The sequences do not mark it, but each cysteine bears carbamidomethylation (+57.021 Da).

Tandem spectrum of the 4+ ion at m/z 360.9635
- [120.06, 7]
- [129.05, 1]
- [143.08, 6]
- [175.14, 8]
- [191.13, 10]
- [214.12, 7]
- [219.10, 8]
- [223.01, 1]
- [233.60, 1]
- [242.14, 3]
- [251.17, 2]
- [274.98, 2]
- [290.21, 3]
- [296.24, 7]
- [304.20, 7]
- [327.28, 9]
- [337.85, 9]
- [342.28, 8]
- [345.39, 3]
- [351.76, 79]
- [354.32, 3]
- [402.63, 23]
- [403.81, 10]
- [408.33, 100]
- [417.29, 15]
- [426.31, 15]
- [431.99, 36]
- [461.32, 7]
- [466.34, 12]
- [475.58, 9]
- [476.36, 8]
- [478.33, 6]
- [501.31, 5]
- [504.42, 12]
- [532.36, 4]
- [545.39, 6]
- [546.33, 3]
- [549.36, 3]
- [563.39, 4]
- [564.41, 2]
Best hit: FAPQKKPVQIER
Assignment confidence: 99%
Other candidates: none close
PTMs: none | Elemental formula: C66H109N19O17 | Monoisotopic mass: 1439.8249 Da | Mass error: +0.0 ppm | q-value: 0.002 | Source protein: Glutathione peroxidase homolog BsaA (bsaA, P64290) | Position in protein: 141-152 | Protein's organism: Staphylococcus aureus | Observed mass: 1439.825 Da
Peaks accounted for:
175.14,y1
304.20,y2
417.29,y3
545.39,y4
563.39,y9^2
408.33,y10^3
431.99,y11^3
219.10,b2
191.13,a2

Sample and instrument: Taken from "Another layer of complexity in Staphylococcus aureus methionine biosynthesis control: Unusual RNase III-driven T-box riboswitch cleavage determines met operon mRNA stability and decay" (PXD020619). The material is from Staphylococcus aureus subsp. aureus str. Newman. The sample: strain: Newman; material: cells; medium: chemically defined medium without methionine; treatment: methionine addition after methionine deprivation; dose: 10 mM methionine. The proteins had been digested by trypsin. MS2 resolution: low (0.5 m/z tolerance).